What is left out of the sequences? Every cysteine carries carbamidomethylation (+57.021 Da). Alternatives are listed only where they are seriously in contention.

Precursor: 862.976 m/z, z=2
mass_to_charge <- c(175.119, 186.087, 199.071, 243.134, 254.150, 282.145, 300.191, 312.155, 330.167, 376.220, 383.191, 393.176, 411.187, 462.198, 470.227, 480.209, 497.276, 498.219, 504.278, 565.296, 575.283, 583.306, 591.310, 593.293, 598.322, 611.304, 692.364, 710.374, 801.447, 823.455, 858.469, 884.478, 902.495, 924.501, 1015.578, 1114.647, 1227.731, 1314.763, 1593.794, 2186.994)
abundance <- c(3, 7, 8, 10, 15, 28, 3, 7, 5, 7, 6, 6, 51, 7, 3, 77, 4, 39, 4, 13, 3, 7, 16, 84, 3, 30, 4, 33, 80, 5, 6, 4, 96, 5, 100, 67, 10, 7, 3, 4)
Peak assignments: 376.220 (y4), 504.278 (y5), 591.310 (y6), 801.447 (y8), 902.495 (y9), 1015.578 (y10), 1114.647 (y11), 1227.731 (y12), 1314.763 (y13), 282.145 (b3), 411.187 (b4), 498.219 (b5), 611.304 (b6), 710.374 (b7), 823.455 (b8), 924.501 (b9), 884.478 (y9-H2O), 393.176 (b4-H2O), 480.209 (b5-H2O), 593.293 (b6-H2O), 692.364 (b7-H2O), 254.150 (a3), 383.191 (a4), 470.227 (a5), 583.306 (a6), 243.134 (internal-LE), 300.191 (internal-SLV), 312.155 (internal-LES-H2O), 330.167 (internal-LES)
Leading candidate: (pyro)-QGLESLVITPISQASAK
Reliability: near certain
Formula: C76H129N19O26
Intensity explained: 93%
Bonds covered: 10 of 16
Measured neutral mass: 1723.937 Da

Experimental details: Sample origin: Arabidopsis thaliana. Conditions of this sample: strain: Col-0; material: root; treatment: biotin 150 µM, 1 h; extract: streptavidin pull-down of biotinylated proteins. Enzymatic digestion was performed using trypsin. The instrument used was Q Exactive HF. Where isotope peaks gave a fragment's charge, it was converted to its singly charged m/z.